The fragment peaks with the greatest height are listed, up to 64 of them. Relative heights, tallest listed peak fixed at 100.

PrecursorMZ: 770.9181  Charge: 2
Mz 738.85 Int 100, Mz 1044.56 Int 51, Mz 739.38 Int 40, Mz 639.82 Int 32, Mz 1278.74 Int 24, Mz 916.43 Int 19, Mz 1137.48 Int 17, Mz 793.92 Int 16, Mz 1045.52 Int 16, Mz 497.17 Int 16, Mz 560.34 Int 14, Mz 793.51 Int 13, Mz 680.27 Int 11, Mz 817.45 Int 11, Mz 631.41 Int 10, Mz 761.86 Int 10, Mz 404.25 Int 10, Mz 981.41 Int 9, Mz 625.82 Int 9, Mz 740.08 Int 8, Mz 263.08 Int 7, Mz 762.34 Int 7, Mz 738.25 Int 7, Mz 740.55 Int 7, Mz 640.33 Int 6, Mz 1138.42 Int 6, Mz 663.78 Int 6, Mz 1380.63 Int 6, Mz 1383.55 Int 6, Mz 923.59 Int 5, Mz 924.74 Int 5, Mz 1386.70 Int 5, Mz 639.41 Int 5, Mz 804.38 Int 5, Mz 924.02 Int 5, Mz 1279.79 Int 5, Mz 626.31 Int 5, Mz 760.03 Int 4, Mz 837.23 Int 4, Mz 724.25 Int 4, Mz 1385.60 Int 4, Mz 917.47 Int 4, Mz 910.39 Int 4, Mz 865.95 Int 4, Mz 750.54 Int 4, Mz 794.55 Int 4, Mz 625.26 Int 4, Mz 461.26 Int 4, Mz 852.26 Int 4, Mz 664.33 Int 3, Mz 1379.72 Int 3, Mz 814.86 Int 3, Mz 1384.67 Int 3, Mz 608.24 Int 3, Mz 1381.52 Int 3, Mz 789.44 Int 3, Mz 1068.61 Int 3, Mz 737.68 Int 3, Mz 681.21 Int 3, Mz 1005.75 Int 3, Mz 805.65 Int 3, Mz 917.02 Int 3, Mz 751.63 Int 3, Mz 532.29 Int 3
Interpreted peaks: 263.08 (y2); 497.17 (y4); 625.26 (y5); 724.25 (y6); 910.39 (y7); 981.41 (y8); 1137.48 (y10); 404.25 (b1); 461.26 (b2); 560.34 (b3); 631.41 (b4); 817.45 (b5); 916.43 (b6); 1044.56 (b7); 1278.74 (b9); 639.82 (b9²⁺); 608.24 (y5-NH3); 532.29 (a3); 789.44 (a5); 761.86 (parent-H2O²⁺); 1045.52 (b7 13C); 1138.42 (y10 13C); 1279.79 (b9 13C)
Proposed peptide: [+304.2071]-VGVAWVQPHPM[+15.9949]
P(correct): 99%
Mods: a TMTpro tag on the N-terminus and oxidation on M11
Monoisotopic mass: 1539.8193 Da
Bonds covered: 8 of 10
Observed mass: 1539.822 Da

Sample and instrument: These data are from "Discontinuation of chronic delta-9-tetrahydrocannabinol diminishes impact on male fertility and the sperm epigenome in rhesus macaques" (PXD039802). Sample species: Macaca mulatta. Experimental condition: run type: fraction series; material: seminal fluid; mixed conditions: pre-THC, moderate THC, heavy THC and post-discontinuation samples plus pooled reference. Digestion protease: trypsin. The peptides were measured on Orbitrap Fusion. Fragment tolerance: 0.5 m/z.